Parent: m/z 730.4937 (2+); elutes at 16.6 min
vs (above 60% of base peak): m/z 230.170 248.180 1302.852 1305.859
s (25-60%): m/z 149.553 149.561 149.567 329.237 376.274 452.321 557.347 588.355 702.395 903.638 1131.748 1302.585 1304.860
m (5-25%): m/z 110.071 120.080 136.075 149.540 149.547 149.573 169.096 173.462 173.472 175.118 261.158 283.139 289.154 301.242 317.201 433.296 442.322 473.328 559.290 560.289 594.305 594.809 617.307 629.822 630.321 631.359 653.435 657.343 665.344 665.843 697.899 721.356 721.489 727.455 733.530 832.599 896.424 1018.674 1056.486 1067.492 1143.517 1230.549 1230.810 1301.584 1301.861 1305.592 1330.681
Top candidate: [TMT6plex]-VIDAVK[TMT6plex]K[TMT6plex] (99%)
PTMs: a TMT 6/10/11-plex tag on the N-terminus, a TMT 6/10/11-plex tag on K6 and a TMT 6/10/11-plex tag on K7
Error: -1.0 ppm
Matched intensity: 27%
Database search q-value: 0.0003
Protein: ATP citrate synthase (CTHT_0015950, G0S246)
Observed mass: 1458.973 Da
Stretches of unproven order: none
Assignments: 230.170 (tag ion) | 903.638 (y4) | 557.347 (b3) | 452.321 (y4++) | 1131.748 (y6) | 376.274 (y1) | 329.237 (b1) | 733.530 (y2) | 301.242 (a1) | 442.322 (b2) | 832.599 (y3) | 727.455 (b5) | 721.489 (p-H2O++)

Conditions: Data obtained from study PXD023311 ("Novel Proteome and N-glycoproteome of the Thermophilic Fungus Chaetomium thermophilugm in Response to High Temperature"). Organism: Thermochaetoides thermophila. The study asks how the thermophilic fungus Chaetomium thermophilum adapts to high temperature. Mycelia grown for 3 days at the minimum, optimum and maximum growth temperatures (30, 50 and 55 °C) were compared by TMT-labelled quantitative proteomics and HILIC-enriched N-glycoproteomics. Recorded for this sample: strain: CGMCC 3.17990; material: mycelium; medium: CCM medium; time: 3 days growth; temperature: 30, 50 and 55 °C mixed in one TMT set; fraction: 18. The protein sample was treated with trypsin for digestion. Fragmentation: HCD; instrument: Q Exactive Plus.